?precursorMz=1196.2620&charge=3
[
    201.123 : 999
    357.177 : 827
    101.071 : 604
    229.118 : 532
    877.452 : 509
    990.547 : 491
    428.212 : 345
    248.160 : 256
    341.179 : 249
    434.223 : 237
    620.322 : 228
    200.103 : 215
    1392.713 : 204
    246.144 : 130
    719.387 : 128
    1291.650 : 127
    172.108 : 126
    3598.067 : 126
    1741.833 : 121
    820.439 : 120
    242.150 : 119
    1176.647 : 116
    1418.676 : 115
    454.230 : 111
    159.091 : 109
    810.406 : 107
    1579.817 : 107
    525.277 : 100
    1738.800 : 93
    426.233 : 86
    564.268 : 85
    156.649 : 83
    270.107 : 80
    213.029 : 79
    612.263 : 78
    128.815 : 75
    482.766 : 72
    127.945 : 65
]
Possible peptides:
- DIQAPDGLAVDWIHSNIYWTDSVLGTVSVADTK, probability 0.99
Elemental formula: C161H244N40O53 | Calculated mass: 3585.7627 Da | Bond coverage: 15 of 32 | Source protein: Low-density lipoprotein receptor (LDLR, P01130) | Residues: 472-504 | Precursor neutral mass: 3585.764 Da | Order not shown by the fragments: D1-I2, P5-L8, A9-I17, Y18-W19, S22-V23, S28-V29, A30-D31, T32-K33
Peaks accounted for:
[
    201.123 : 999 a2
    357.177 : 827 b3
    101.071 : 604 imm Q
    229.118 : 532 b2
    877.452 : 509 y9
    990.547 : 491 y10
    428.212 : 345 b4
    248.160 : 256 y2
    341.179 : 249 unknown
    434.223 : 237 y4
    620.322 : 228 y6
    200.103 : 215 internal QA
    1392.713 : 204 y14
    246.144 : 130 unknown
    719.387 : 128 y7
    1291.650 : 127 y13
    172.108 : 126 internal QA-CO
    3598.067 : 126 unknown
    1741.833 : 121 y16
    820.439 : 120 y8
    242.150 : 119 internal IQ
    1176.647 : 116 y12
    1418.676 : 115 unknown
    454.230 : 111 internal PDGLA
    159.091 : 109 imm W
    810.406 : 107 b8
    1579.817 : 107 unknown
    525.277 : 100 unknown
    1738.800 : 93 unknown
    426.233 : 86 unknown
    564.268 : 85 unknown
    156.649 : 83 unknown
    270.107 : 80 internal PDG
    213.029 : 79 unknown
    612.263 : 78 unknown
    128.815 : 75 unknown
    482.766 : 72 unknown
    127.945 : 65 unknown
]

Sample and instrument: Species: Homo sapiens. Conditions of this sample: material: cultured cells incubated with human plasma; treatment: human plasma and biotin (TurboID proximity labeling); extract: streptavidin pull-down of biotinylated proteins. Cleavage enzyme: trypsin. Instrument: Q Exactive (fragmentation by HCD).